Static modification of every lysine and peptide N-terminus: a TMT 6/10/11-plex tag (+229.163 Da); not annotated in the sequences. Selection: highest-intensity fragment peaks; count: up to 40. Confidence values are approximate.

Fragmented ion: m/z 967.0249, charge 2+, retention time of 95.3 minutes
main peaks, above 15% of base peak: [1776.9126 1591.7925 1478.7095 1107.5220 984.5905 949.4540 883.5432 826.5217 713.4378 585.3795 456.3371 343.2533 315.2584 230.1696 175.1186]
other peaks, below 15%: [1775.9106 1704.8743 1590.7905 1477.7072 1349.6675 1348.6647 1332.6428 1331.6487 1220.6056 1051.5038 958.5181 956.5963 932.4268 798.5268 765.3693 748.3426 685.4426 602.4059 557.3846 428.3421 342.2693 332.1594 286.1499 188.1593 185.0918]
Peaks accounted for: y1 175.1186, internal-PS 185.0918, cleaved tag 230.1696, y2-NH3 286.1499, a1 315.2584, internal-PSF 332.1594, b1 343.2533, a2 428.3421, b2 456.3371, a3 557.3846, b3 585.3795, a4 685.4426, b4 713.4378, y6-NH3 748.3426, y6 765.3693, a5 798.5268, b5 826.5217, b6 883.5432, y8-NH3 932.4268, y8 949.4540, a7 956.5963, b7 984.5905, y10 1107.5220, y11 1220.6056, y12-NH3 1331.6487, y12-NH3 iso1 1332.6428, y12 1348.6647, y12 iso1 1349.6675, y13 1477.7072, y13 iso1 1478.7095, y14 1590.7905
Proposed sequence: IIEQLGTPSPSFMQR (almost certain)
Mods: only the fixed ones; Calculated mass: 1932.0342 Da; Precursor mass error: +0.6 ppm; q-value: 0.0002; Protein match: Stress-activated protein kinase JNK (bsk, P92208); Protein positions: 235-249

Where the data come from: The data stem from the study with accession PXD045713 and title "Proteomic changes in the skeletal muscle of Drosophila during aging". Taxon: Drosophila melanogaster. Sample conditions: run type: fraction series; strain: w1118; material: thorax (skeletal muscle), male; mixed conditions: age 1 week and 8 weeks; fraction: 2. The enzyme used for digestion was trypsin. The fragmentation method was HCD, and the measurements were made on Orbitrap Fusion.